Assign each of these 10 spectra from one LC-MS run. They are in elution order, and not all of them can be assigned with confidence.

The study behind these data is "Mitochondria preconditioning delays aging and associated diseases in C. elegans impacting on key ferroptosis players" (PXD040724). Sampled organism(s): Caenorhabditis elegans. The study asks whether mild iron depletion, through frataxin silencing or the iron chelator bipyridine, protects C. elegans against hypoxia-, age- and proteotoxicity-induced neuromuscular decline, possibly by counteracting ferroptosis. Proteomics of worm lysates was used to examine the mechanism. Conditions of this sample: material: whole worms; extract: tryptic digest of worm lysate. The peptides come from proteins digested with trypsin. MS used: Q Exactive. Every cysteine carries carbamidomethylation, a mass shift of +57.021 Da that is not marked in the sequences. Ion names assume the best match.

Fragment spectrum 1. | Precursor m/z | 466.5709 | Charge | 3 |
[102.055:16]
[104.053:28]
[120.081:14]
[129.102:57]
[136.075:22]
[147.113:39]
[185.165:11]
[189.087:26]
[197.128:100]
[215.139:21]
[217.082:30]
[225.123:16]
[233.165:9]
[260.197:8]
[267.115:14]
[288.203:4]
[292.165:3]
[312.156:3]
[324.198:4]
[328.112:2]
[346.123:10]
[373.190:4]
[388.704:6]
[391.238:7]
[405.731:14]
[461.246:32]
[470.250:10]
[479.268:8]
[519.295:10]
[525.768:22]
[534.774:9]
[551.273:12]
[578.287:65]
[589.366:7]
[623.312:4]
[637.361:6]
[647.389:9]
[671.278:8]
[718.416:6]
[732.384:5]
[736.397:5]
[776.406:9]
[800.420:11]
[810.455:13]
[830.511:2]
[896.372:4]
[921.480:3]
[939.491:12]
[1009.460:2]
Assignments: 102.055 a(1)+, 104.053 imm. M, 129.102 y(1)-H2O+, 136.075 imm. Y, 147.113 y(1)+, 189.087 SE-CO internal, 215.139 a(2)+, 217.082 SE internal, 225.123 b(2)-H2O+, 260.197 y(2)+, 292.165 YK internal, 312.156 b(3)-H2O+, 324.198 y(5)++, 328.112 SEE-H2O internal, 346.123 SEE internal, 373.190 QML internal, 391.238 y(3)+, 405.731 y(6)++, 461.246 y(7)-H2O++, 470.250 y(7)++, 519.295 y(4)+, 525.768 y(8)-H2O++, 534.774 y(8)++, 578.287 y(9)++, 647.389 y(5)+, 810.455 y(6)+, 921.480 y(7)-H2O+, 939.491 y(7)+
Ranking:
1) ELSEEYKQMLK (confidence 99%)

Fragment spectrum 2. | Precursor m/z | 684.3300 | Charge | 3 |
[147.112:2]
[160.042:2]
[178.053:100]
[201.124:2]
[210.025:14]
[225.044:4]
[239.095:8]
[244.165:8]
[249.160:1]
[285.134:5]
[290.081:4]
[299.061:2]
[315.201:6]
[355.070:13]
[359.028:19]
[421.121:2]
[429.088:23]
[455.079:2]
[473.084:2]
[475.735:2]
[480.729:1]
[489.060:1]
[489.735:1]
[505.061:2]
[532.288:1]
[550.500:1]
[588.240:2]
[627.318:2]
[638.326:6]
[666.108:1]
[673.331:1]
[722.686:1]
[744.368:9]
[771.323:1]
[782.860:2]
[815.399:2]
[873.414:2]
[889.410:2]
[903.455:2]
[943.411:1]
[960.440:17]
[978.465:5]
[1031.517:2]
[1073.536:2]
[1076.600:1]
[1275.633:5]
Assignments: 147.112 y(1)+, 244.165 y(2)+, 285.134 b(2)+, 480.729 y(8)++, 489.735 b(8)++, 627.318 b(5)+, 673.331 y(5)+, 744.368 y(6)+, 815.399 b(7)+, 873.414 y(7)+, 943.411 y(8)-NH3+, 960.440 y(8)+, 978.465 b(8)+, 1073.536 y(9)+
Ranking:
1) FHKVDSTYLSEANWEPK (confidence 99%)

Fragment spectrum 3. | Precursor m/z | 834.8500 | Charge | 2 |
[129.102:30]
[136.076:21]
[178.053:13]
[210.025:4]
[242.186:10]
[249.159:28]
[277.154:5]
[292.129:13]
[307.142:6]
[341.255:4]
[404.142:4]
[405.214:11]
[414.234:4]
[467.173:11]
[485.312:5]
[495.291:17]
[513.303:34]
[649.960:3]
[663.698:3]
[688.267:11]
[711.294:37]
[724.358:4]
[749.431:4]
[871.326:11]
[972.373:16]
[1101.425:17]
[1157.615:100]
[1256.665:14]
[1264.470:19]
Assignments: 129.102 y(1)-H2O+, 136.076 imm. Y, 249.159 a(2)+, 277.154 b(2)+, 292.129 YQ internal, 307.142 y(2)+, 405.214 b(3)+, 467.173 y(3)+, 711.294 y(5)+, 871.326 y(6)+, 972.373 y(7)+, 1101.425 y(8)+, 1264.470 y(9)+
Ranking:
1) LYQYETCPFCCK (confidence 99%)

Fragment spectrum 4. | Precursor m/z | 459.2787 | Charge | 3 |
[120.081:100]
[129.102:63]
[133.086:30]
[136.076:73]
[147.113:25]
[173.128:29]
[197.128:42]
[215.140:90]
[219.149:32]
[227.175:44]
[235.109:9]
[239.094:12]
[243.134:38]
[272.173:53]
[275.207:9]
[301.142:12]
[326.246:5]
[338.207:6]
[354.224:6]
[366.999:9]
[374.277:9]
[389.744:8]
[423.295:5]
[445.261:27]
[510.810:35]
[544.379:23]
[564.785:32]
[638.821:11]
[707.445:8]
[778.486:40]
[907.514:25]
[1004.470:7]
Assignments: 129.102 y(1)-H2O+, 136.076 imm. Y, 147.113 y(1)+, 215.140 a(2)+, 227.175 LI internal, 235.109 AY internal, 243.134 b(2)+, 275.207 y(2)+, 338.207 b(3)-H2O+, 354.224 y(6)++, 374.277 y(3)+, 389.744 y(7)++, 445.261 y(8)-H2O++, 510.810 y(9)++, 544.379 y(5)+, 707.445 y(6)+, 778.486 y(7)+, 907.514 y(8)+
Ranking:
1) ELILEAYGIVKK (confidence 99%)

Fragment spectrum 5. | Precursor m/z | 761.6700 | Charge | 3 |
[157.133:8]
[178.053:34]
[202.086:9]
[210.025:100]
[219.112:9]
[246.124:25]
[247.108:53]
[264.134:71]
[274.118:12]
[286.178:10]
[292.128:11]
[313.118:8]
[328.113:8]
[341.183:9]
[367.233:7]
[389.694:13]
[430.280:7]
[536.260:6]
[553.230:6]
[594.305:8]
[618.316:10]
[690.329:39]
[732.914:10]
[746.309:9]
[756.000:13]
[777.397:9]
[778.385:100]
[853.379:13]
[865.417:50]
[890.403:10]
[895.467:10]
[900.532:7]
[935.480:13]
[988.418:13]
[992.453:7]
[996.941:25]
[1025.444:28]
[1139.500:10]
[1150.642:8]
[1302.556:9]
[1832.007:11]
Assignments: 219.112 FA internal, 264.134 a(2)+, 274.118 b(2)-H2O+, 292.128 b(2)+, 341.183 PDK internal, 389.694 y(6)++, 594.305 y(4)+, 690.329 PDKMFA internal, 746.309 b(6)-NH3+, 756.000 prec-NH3+++, 778.385 y(6)+, 865.417 y(7)+, 890.403 y(14)++, 1025.444 y(8)+, 1139.500 y(9)+, 1302.556 y(10)+
Ranking:
1) QYPDKMFAYNCSPSFNWK (confidence 90%)

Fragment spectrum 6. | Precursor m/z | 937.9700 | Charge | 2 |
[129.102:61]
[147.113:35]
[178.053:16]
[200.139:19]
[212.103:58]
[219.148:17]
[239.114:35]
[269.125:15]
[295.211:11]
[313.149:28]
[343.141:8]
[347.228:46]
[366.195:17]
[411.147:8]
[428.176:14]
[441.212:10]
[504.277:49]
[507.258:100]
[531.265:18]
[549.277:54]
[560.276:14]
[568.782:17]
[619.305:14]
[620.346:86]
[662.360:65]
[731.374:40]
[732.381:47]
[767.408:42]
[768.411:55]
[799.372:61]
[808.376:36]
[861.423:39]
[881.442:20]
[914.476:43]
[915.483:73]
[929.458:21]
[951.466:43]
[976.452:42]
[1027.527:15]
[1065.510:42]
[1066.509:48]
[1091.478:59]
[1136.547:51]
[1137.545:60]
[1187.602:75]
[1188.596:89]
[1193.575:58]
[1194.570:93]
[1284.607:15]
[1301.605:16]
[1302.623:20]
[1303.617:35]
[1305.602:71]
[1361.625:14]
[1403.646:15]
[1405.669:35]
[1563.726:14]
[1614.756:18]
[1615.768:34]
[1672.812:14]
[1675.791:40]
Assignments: 200.139 b(2)+, 295.211 b(3)-H2O+, 504.277 y(4)+, 619.305 y(5)+, 861.423 y(7)+, 929.458 prec-NH3++, 976.452 y(8)+, 1091.478 y(9)+, 1305.602 y(11)+, 1675.791 y(14)+
Ranking:
1) AKLEQTLDDLEDSLER (confidence 90%)

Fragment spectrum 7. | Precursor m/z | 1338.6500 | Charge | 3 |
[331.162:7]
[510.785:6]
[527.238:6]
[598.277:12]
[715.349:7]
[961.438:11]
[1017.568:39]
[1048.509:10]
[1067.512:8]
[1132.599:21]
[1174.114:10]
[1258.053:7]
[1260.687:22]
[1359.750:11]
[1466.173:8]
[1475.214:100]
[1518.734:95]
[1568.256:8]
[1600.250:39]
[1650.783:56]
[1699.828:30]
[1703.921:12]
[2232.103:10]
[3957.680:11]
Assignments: 331.162 GSSV internal, 598.277 b(7)-H2O+, 715.349 b(8)+, 1017.568 y(9)+, 1048.509 b(11)-H2O+, 1132.599 y(10)+, 1174.114 y(21)++, 1260.687 y(11)+, 1359.750 y(12)+, 1699.828 y(31)++
Ranking:
1) GDIGSSVVTYSPSSNTDDETEAVTLEVKDPVNVNFSIK (confidence 60%)
2) something unlisted (confidence 40%)

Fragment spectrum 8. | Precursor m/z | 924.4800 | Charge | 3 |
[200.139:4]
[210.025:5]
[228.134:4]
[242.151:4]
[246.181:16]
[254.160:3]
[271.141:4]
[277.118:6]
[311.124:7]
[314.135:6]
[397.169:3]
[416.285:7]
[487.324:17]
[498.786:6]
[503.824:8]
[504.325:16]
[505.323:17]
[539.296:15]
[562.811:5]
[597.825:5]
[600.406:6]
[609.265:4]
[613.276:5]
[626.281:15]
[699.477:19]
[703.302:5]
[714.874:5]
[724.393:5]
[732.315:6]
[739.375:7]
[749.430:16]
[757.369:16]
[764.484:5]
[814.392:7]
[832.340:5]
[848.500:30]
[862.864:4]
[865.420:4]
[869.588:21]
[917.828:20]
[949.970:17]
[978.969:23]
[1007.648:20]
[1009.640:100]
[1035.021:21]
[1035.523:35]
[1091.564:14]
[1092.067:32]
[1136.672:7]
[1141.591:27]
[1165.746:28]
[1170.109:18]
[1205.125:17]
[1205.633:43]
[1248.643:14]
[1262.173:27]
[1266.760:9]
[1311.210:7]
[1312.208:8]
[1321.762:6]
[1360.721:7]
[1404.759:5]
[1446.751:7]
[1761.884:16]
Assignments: 242.151 LAG internal, 246.181 y(2)+, 314.135 b(3)-NH3+, 416.285 y(4)+, 487.324 y(5)+, 505.323 y(10)++, 600.406 y(6)+, 699.477 y(7)+, 757.369 b(7)-H2O+, 1009.640 y(10)+
Ranking:
1) TQTETTIPDTSSGWTGVPNVVLAGIVK (confidence 90%)

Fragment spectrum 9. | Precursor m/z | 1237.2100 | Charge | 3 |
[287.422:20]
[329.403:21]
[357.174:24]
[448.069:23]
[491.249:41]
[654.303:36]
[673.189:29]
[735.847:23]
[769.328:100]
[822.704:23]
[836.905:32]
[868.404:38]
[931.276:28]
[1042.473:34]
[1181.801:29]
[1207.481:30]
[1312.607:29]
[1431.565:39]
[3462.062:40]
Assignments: 357.174 b(3)+, 491.249 y(4)+, 654.303 y(5)+, 769.328 y(6)+, 868.404 y(7)+, 1042.473 y(9)+, 1431.565 y(12)+
Ranking:
1) EINPAAGEFESLTELAMICAMCNDSSVDYNETK (confidence 60%)
2) something unlisted (confidence 40%)

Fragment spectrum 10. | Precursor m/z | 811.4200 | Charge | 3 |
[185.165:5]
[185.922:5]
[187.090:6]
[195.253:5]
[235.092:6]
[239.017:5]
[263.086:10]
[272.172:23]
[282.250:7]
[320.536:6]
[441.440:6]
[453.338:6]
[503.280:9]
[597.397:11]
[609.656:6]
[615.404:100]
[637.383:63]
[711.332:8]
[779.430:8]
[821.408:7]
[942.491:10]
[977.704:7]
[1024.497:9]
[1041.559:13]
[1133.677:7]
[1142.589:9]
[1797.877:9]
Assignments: 235.092 a(2)+, 263.086 b(2)+, 503.280 y(5)+, 779.430 y(7)+, 942.491 y(8)+, 1041.559 y(9)+
Ranking:
1) MMVMAPLFGIAQTVYYIGVAEK (confidence 90%)